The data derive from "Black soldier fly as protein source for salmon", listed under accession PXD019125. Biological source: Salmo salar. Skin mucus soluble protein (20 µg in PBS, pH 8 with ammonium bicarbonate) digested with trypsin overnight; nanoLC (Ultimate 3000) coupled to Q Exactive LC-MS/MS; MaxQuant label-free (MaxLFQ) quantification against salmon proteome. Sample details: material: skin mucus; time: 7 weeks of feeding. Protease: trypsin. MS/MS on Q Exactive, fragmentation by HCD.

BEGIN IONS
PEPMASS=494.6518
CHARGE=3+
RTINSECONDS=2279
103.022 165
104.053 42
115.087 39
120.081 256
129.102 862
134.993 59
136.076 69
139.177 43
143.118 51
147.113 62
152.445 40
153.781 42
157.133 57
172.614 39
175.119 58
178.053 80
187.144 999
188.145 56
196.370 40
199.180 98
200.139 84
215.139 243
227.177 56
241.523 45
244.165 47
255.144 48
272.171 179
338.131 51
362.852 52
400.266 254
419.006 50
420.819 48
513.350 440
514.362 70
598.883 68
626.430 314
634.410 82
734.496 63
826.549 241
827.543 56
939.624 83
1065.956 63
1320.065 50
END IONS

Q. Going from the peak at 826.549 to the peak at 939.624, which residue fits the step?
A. Gap 113.075: leucine or isoleucine (L/I), residue mass 113.084.

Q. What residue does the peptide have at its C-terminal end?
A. R (arginine).

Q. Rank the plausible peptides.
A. TIAKEISLLLKPR
Match probability: 0.99
Other candidates: -

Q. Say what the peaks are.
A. 187.14: a2, 513.35: y4, 626.43: y5, 400.27: y3, 215.14: b2, 826.55: y7, 272.17: y2, 199.18: internal LL-CO, 200.14: internal AK, 939.62: y8, 634.41: y11²⁺, 598.88: y10²⁺, 175.12: y1, 227.18: internal LL, 188.15: a2 13C, 255.14: y2-NH3